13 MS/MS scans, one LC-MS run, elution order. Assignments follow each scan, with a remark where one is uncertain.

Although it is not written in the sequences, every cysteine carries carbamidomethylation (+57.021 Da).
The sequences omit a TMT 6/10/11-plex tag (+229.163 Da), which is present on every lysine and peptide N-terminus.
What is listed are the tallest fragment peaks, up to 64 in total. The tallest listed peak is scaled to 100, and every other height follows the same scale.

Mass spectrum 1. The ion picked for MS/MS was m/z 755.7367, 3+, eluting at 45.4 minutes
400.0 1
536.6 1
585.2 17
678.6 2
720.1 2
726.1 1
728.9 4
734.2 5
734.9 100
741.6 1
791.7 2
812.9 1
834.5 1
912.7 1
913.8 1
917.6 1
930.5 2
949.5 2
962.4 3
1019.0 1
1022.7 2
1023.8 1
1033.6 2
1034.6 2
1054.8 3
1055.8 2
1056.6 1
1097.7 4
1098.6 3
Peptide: unknown
Observed mass: 2264.188 Da

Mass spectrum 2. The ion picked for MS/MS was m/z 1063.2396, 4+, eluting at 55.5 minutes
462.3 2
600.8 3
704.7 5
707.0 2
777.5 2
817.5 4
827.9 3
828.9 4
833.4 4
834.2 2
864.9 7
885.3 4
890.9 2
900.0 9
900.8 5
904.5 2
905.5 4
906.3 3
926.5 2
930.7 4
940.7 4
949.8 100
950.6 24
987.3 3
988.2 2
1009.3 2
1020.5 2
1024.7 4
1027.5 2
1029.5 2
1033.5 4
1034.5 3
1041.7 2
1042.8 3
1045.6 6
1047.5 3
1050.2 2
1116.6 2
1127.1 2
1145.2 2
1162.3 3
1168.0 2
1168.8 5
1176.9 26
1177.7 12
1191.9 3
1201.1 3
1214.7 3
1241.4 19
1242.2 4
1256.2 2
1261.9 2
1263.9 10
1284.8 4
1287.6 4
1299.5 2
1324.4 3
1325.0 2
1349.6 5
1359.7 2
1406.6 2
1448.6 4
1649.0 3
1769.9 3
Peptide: AKQEPEVNGGSGDAVPSGNEVSEN(+0.98)M(+15.99)EEEAENQAESR, probability 0.55; else AKQEPEVN(+0.98)GGSGDAVPSGNEVSENM(+15.99)EEEAENQAESR, probability 0.15; else AKQEPEVNGGSGDAVPSGN(+0.98)EVSENM(+15.99)EEEAENQAESR, probability 0.15
Observed mass: 4248.929 Da
Assigned peaks for the first candidate: 462.3 (y4) | 777.5 (y13++) | 833.4 (y7) | 834.2 (y7 isotope) | 900.0 (b14++) | 904.5 (y8) | 949.8 (b15++) | 1033.5 (y9) | 1034.5 (y9 isotope) | 1041.7 (b17++) | 1176.9 (y21++) | 1191.9 (b20++) | 1241.4 (b21++) | 1284.8 (b22++) | 1448.6 (y28++)

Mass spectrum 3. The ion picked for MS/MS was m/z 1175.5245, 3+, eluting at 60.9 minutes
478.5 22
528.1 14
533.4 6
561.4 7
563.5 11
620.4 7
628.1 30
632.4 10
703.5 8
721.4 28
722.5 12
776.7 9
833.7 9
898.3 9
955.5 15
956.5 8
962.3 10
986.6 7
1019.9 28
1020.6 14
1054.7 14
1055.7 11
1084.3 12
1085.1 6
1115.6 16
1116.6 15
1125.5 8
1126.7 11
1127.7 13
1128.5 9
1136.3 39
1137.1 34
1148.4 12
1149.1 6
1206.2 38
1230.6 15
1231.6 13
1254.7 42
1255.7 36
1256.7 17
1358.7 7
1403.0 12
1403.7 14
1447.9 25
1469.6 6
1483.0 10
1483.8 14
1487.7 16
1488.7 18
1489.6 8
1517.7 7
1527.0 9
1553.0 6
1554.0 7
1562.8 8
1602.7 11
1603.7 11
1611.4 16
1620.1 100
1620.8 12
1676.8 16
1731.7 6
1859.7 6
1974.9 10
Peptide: TAMSTPHVAEPAENEQDEQDEN(-17.03)GAEASADLR, probability 0.70
Observed mass: 3523.552 Da
Assigned peaks: 478.5 (b7++) | 528.1 (b8++) | 533.4 (b3) | 561.4 (y5) | 563.5 (b9++) | 620.4 (b4) | 628.1 (b10++) | 632.4 (y6) | 703.5 (b5-H2O) | 721.4 (b5) | 722.5 (b5 isotope) | 776.7 (b13++) | 833.7 (b14++) | 898.3 (b15++) | 955.5 (b7) | 956.5 (b7 isotope) | 962.3 (b16++) | 986.6 (y10) | 1019.9 (b17++) | 1054.7 (b8) | 1055.7 (b8 isotope) | 1084.3 (b18++) | 1115.6 (y11) | 1125.5 (b9) | 1136.3 (y21++) | 1148.4 (b19++) | 1230.6 (y12) | 1231.6 (y12 isotope) | 1254.7 (b10) | 1255.7 (b10 isotope) | 1358.7 (y13) | 1403.0 (y26++) | 1469.6 (y14-H2O) | 1483.0 (b26++) | 1487.7 (y14) | 1602.7 (y15) | 1603.7 (y15 isotope) | 1859.7 (y17)

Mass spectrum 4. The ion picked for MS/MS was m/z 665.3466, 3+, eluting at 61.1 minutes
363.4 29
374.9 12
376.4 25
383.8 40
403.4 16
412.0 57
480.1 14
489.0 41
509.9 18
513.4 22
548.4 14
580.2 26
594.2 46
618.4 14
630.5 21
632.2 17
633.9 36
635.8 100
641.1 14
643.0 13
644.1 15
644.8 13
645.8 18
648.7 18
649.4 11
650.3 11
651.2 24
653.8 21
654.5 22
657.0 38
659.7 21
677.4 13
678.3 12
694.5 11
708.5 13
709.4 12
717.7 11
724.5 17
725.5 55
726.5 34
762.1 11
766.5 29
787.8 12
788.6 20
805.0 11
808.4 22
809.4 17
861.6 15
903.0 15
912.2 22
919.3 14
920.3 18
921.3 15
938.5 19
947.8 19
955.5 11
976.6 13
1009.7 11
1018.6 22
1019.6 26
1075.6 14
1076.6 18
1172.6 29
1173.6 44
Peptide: R(+14.02)GGPGGPPGPLMEQMGGR, probability 0.80
Observed mass: 1993.018 Da
Assigned peaks: 363.4 (b6++) | 412.0 (b7++) | 489.0 (b9++) | 509.9 (y9++) | 548.4 (y5) | 594.2 (b11++) | 635.8 (y12++) | 677.4 (y6) | 708.5 (b6-NH3) | 725.5 (b6) | 726.5 (b6 isotope) | 808.4 (y7) | 976.6 (b9) | 1018.6 (y9) | 1075.6 (y10) | 1172.6 (y11)

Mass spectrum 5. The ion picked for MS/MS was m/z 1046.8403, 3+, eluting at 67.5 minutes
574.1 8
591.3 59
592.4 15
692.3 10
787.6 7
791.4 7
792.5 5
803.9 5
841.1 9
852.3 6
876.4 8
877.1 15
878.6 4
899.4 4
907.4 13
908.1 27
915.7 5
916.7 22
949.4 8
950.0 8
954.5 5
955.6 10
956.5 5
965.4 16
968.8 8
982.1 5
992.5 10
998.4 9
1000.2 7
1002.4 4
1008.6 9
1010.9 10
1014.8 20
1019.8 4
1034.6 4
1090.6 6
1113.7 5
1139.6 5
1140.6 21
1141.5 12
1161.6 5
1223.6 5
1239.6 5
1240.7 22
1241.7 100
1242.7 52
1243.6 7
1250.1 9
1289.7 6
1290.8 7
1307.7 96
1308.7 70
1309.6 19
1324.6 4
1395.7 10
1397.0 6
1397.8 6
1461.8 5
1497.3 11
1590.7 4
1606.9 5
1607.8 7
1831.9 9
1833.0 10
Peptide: QQAAYYGQ(+0.98)TPGPGGPQPPPTQQGQQQAQ, probability 0.45; else Q(+0.98)QAAYYGQTPGPGGPQPPPTQQGQQQAQ, probability 0.25; else QQ(+0.98)AAYYGQTPGPGGPQPPPTQQGQQQAQ, probability 0.15
Observed mass: 3137.499 Da
Assigned peaks for the first candidate: 791.4 (b5) | 803.9 (b14++) | 907.4 (b16-H2O++) | 915.7 (y8) | 916.7 (b16++) | 954.5 (b6) | 965.4 (b17++) | 1113.7 (y10) | 1140.6 (b8) | 1141.5 (b8 isotope) | 1223.6 (b9-H2O) | 1240.7 (b22++) | 1241.7 (b9) | 1242.7 (b9 isotope) | 1289.7 (y12-H2O) | 1307.7 (y12) | 1308.7 (y12 isotope) | 1395.7 (b11) | 1606.9 (b14) | 1831.9 (b16) | 1833.0 (b16 isotope)

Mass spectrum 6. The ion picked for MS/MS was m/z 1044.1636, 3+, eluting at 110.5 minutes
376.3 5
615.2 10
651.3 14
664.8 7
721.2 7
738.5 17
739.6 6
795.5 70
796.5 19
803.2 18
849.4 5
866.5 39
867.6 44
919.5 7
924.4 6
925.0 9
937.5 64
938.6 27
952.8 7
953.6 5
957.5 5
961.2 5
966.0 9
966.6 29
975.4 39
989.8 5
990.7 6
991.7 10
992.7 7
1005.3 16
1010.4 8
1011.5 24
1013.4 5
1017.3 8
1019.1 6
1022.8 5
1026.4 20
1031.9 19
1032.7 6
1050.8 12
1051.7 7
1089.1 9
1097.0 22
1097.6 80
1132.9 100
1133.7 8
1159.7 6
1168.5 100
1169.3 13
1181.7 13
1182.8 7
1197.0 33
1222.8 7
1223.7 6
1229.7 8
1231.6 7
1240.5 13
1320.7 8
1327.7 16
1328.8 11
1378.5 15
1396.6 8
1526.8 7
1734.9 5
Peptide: GHAAEISDM(+15.99)AVNYENTMIAAGSCDK isolated at M+1, probability 0.60; else GHAAEISDM(+15.99)AVN(+0.98)YENTMIAAGSCDK, probability 0.25; else GHAAEISDM(+15.99)AVNYEN(+0.98)TMIAAGSCDK, probability 0.10; else GHSAEISDMAVNYENTMIAAGSCDK isolated at M+1, probability 0.05
Observed mass: 3129.469 Da (M+1 peak)
Assigned peaks for the first candidate: 376.3 (y1) | 615.2 (b10++) | 738.5 (y4) | 739.6 (y4 isotope) | 795.5 (y5) | 796.5 (y5 isotope) | 803.2 (b13++) | 849.4 (y6-NH3) | 866.5 (y6) | 867.6 (b14++) | 919.5 (y7-H2O) | 924.4 (b15++) | 937.5 (y7) | 938.6 (y7 isotope) | 966.0 (b16-H2O++) | 975.4 (b16++) | 1032.7 (y8-H2O) | 1050.8 (y8) | 1097.0 (b18++) | 1132.9 (b19++) | 1168.5 (b20++) | 1181.7 (y9) | 1182.8 (y9 isotope) | 1197.0 (b21++) | 1240.5 (b22++) | 1327.7 (b11) | 1328.8 (b11 isotope) | 1396.6 (y11)

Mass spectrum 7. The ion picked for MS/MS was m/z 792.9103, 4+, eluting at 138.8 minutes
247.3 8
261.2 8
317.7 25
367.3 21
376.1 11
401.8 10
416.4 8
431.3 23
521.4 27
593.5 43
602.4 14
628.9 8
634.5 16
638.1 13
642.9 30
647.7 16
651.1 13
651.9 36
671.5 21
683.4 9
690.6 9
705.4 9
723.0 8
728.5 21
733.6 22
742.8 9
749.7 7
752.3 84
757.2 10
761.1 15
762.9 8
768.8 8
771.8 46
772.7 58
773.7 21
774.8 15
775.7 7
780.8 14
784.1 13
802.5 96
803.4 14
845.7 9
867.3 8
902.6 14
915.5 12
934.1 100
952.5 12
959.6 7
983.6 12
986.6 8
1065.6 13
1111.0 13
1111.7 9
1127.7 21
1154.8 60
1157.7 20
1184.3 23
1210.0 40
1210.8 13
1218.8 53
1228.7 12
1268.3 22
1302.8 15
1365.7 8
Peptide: GPHLVQSD(-18.01)GTVPFWAHAGNAIPSSDQIR, probability 0.45; else GPHLVQSDGT(-18.01)VPFWAHAGNAIPSSDQIR, probability 0.30; else GPHLVQS(-18.01)DGTVPFWAHAGNAIPSSDQIR, probability 0.10
Observed mass: 3167.612 Da
Assigned peaks for the first candidate: 261.2 (b3++) | 317.7 (b4++) | 367.3 (b5++ or b2-NH3) | 401.8 (y7++) | 416.4 (y3) | 431.3 (b6++) | 521.4 (b3) | 602.4 (b10++) | 634.5 (b4) | 651.9 (b11++) | 683.4 (y13++) | 690.6 (b18+++) | 705.4 (y6) | 733.6 (b5) | 752.3 (b20+++) | 802.5 (y7) | 803.4 (y7 isotope) | 867.3 (b14++) | 902.6 (b15++) | 915.5 (y8) | 934.1 (y17++) | 983.6 (y18++) | 986.6 (y9) | 1111.0 (y21++) | 1127.7 (b20++) | 1154.8 (y22++) | 1157.7 (y11) | 1184.3 (b21++) | 1218.8 (y23++) | 1228.7 (y12) | 1268.3 (y24++) | 1302.8 (b11) | 1365.7 (y13)

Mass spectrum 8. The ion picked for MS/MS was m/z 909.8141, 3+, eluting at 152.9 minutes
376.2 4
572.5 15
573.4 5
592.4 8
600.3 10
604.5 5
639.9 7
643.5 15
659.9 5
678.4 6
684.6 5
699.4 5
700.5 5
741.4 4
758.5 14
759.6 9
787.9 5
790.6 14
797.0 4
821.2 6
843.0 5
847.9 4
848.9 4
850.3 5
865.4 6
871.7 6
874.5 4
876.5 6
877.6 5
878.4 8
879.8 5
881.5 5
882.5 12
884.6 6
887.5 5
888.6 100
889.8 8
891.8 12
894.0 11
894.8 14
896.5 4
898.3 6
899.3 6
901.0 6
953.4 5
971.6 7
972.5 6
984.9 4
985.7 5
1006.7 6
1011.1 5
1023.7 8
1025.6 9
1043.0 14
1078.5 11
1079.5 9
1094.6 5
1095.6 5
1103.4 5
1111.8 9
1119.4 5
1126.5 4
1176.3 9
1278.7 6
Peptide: M(+15.99)WDLSSNQAIQ(+0.98)IAQHDAPVK, probability 0.50; else M(+15.99)WDLSSNQAIQIAQHDAPVK isolated at M+1, probability 0.30; else M(+15.99)WDLSSNQ(+0.98)AIQIAQHDAPVK, probability 0.05
Observed mass: 2726.420 Da
Assigned peaks for the first candidate: 376.2 (y1) | 572.5 (y3) | 573.4 (y3 isotope) | 643.5 (y4) | 678.4 (b3) | 758.5 (y5) | 759.6 (y5 isotope) | 878.4 (b5) | 882.5 (y14++) | 985.7 (b15++) | 1023.7 (y7) | 1025.6 (y17++) | 1043.0 (b16++) | 1078.5 (b17++) | 1094.6 (y8) | 1176.3 (y19++) | 1278.7 (b9)

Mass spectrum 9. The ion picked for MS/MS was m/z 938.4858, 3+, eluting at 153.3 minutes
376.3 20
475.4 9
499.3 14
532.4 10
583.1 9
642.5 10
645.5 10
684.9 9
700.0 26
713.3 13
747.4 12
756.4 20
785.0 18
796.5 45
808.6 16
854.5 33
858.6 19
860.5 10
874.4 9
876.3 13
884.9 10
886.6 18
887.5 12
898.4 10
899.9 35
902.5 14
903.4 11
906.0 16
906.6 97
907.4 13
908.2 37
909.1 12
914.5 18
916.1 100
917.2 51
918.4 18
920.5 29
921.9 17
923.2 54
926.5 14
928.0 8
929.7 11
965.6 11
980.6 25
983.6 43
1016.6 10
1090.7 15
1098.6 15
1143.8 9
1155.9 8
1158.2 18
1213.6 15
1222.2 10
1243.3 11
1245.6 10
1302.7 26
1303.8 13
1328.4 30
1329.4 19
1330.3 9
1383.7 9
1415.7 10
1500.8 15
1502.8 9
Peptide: VLRPPGGGSNFSLGFDEPT(+27.99)EQPVR, probability 0.85
Modifications: formylation on T19
Chemical formula: C122[13C]4H194N33[15N]O39
Error: +0.3 ppm
Backbone bonds with an ion: 12 of 23
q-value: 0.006
Observed mass: 2812.436 Da
Assigned peaks: 499.3 (y4) | 583.1 (b10++) | 756.4 (b13++) | 785.0 (b14++) | 854.5 (y7) | 858.6 (b15++) | 906.6 (b7) | 916.1 (b16++) | 965.6 (y8-H2O) | 980.6 (b17++) | 983.6 (y8) | 1098.6 (y9) | 1158.2 (b20++) | 1222.2 (b21++) | 1243.3 (y23++) | 1245.6 (y10) | 1302.7 (y11) | 1303.8 (y11 isotope) | 1415.7 (y12) | 1502.8 (y13)

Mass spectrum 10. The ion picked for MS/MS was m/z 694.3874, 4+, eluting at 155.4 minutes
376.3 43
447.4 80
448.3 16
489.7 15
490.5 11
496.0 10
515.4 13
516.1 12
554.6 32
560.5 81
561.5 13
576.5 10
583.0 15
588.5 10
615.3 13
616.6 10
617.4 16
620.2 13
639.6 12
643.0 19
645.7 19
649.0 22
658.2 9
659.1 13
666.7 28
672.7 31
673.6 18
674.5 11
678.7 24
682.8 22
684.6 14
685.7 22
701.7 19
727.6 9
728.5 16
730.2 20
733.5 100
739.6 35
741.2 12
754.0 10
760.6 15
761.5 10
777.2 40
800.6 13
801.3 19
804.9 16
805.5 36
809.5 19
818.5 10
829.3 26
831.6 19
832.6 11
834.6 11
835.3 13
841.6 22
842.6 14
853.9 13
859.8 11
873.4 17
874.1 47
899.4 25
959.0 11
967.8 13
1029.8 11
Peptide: DGNVLLHEMQ(+0.98)IQHPTASLIAK, probability 0.75; else DGNVLLHEMQIQ(+0.98)HPTASLIAK, probability 0.15
Observed mass: 2773.520 Da
Assigned peaks for the first candidate: 376.3 (y1) | 447.4 (y2) | 448.3 (y2 isotope) | 554.6 (b8++) | 560.5 (y3) | 561.5 (y3 isotope) | 615.3 (b4 or b14+++) | 672.7 (b16+++) | 684.6 (b10++) | 728.5 (b5) | 741.2 (b11++) | 760.6 (y5) | 777.2 (b19+++) | 831.6 (y6) | 832.6 (y6 isotope) | 834.6 (y13++) | 841.6 (b6) | 842.6 (b6 isotope) | 873.4 (b13++) | 967.8 (y15++) | 1029.8 (y8)

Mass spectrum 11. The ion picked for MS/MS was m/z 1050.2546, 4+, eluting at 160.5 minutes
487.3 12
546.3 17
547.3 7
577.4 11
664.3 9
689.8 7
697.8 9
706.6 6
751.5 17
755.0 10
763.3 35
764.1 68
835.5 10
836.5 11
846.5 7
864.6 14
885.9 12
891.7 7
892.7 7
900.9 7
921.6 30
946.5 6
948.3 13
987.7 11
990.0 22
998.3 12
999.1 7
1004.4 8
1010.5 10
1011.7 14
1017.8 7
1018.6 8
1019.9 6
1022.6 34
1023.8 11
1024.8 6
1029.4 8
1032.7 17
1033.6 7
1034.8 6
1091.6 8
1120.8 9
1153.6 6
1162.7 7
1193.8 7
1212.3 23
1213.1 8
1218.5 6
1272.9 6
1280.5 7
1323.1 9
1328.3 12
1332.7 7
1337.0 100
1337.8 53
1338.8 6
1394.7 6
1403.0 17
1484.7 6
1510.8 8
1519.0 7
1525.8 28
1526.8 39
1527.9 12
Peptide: VSAPPGTNAQQNMPPQMM(+15.99)GGPIQASAEVAQQGTMWQGR isolated at M+1, probability 0.40; else VSAPPGTNAQQNMPPQM(+15.99)MGGPIQASAEVAQQGTMWQGR isolated at M+1, probability 0.20
Observed mass: 4196.989 Da (M+1 peak)
Assigned peaks for the first candidate: 487.3 (b3) | 546.3 (y4) | 547.3 (y4 isotope) | 763.3 (b13++) | 835.5 (y7) | 946.5 (y8-NH3) | 990.0 (b17++) | 1091.6 (y9) | 1120.8 (b20++) | 1162.7 (y10) | 1337.0 (y25++) | 1394.7 (b12) | 1525.8 (b13)

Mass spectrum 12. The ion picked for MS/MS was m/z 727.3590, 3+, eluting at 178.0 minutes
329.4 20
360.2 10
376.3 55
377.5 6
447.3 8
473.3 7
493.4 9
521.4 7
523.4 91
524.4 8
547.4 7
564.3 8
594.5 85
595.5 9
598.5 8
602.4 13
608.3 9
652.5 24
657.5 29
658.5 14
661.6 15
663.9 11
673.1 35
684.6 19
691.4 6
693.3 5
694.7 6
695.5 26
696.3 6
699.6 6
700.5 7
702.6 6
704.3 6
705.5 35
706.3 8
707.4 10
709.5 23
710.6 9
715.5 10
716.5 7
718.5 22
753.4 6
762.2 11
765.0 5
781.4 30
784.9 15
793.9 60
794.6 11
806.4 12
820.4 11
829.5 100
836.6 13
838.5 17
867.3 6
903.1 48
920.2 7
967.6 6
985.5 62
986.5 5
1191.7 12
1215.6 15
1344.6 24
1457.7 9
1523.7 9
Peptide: QYMEGFN(+0.98)DELEAFK, probability 0.95
Modifications: deamidation on N7
Chemical formula: C93[13C]8H148N18[15N]2O31S
Error: +0.1 ppm
Backbone bonds with an ion: 11 of 13
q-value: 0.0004
Observed mass: 2179.055 Da
Assigned peaks: 376.3 (y1) | 377.5 (y1 isotope) | 493.4 (a2) | 521.4 (b2) | 523.4 (y2) | 524.4 (y2 isotope) | 594.5 (y3) | 595.5 (y3 isotope) | 598.5 (y8++) | 608.3 (b8++) | 652.5 (b3) | 663.9 (b9-H2O++) | 673.1 (b9++) | 691.4 (y10-H2O++) | 700.5 (y10++) | 705.5 (y4-H2O) | 706.3 (y4-H2O isotope) | 753.4 (a4) | 765.0 (y11++) | 781.4 (b4) | 784.9 (b11-H2O++) | 793.9 (b11++) | 820.4 (b5-H2O or b12-H2O++) | 829.5 (b12++) | 836.6 (y5) | 838.5 (b5) | 903.1 (b13++) | 967.6 (b6-H2O) | 985.5 (b6) | 986.5 (b6 isotope) | 1215.6 (b8) | 1344.6 (b9) | 1457.7 (b10)

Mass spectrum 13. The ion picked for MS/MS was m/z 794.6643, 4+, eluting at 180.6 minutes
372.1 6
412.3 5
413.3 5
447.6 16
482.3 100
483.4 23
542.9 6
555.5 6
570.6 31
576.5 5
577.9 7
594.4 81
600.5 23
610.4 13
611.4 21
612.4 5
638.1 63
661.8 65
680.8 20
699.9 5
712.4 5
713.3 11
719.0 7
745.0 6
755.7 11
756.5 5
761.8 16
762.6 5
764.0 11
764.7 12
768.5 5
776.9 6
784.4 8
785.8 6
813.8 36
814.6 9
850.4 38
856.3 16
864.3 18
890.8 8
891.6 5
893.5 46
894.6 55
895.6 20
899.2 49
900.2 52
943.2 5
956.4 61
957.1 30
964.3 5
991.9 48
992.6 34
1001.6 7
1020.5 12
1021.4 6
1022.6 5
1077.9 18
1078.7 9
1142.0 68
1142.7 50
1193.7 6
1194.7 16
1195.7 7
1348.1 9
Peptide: FGGEHVPNSPFQ(+0.98)VTALAGDQPSVQPPLR, probability 0.55; else FGGEHVPN(+0.98)SPFQVTALAGDQPSVQPPLR, probability 0.35
Observed mass: 3174.628 Da
Assigned peaks for the first candidate: 447.6 (y8++) | 482.3 (y4) | 483.4 (y4 isotope) | 577.9 (b9++) | 610.4 (y5) | 699.9 (b11++) | 764.7 (b12++) | 813.8 (b13++) | 856.3 (b6) | 864.3 (b14++) | 893.5 (y8) | 900.2 (b15++) | 956.4 (b16++) | 991.9 (b17++) | 1020.5 (b18++) | 1077.9 (b19++) | 1142.0 (b20++) | 1193.7 (y11) | 1348.1 (b24++)

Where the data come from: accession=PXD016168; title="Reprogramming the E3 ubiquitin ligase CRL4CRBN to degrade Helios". The sample material stems from Homo sapiens. Sample details: run type: fraction series; strain: Jurkat; material: cells; health: T-cell acute lymphoblastic leukemia cell line; time: 4 hours; tmt channels: vehicle (DMSO) x3, ALV1 1 µM, ALV2 1 µM; fraction: 21. The digestion used trypsin. Instrument: Orbitrap Fusion Lumos; fragmentation: CID. Fragments were measured at unit resolution, so match them within 0.5 m/z.